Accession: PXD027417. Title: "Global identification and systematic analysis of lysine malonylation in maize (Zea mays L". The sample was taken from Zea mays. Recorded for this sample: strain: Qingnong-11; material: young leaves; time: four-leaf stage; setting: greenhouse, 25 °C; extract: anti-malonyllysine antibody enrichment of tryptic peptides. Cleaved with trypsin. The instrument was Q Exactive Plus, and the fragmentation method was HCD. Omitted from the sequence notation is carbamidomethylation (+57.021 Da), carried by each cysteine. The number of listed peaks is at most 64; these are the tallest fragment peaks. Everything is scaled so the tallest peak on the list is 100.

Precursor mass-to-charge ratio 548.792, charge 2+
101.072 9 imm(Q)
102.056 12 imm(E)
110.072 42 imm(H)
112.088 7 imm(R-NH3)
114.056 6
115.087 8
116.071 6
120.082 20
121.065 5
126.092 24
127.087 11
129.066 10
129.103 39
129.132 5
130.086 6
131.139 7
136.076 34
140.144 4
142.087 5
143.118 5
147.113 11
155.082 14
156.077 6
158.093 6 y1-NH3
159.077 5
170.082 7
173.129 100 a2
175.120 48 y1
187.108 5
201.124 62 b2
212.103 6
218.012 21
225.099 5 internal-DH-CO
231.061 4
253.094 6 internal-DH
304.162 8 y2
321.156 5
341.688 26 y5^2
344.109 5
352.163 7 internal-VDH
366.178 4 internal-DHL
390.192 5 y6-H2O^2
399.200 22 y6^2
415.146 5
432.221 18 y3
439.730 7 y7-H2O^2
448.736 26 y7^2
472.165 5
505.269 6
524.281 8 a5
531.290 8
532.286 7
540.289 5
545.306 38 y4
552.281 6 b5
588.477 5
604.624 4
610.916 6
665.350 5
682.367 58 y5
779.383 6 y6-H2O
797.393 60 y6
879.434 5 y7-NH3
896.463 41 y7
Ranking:
* SLVDHLQER, probability 0.99
Modifications: none
Elemental formula: C46H77N15O16
Monoisotopic mass: 1095.5673 Da
Backbone bonds with an ion: 7 of 8
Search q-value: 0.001
From protein: 50S ribosomal protein L12-1 (LOC100277261, B6UIC1)
Location: 72-80
Protein's organism: Zea mays
Neutral mass: 1095.569 Da
Order not shown by the fragments: S1-L2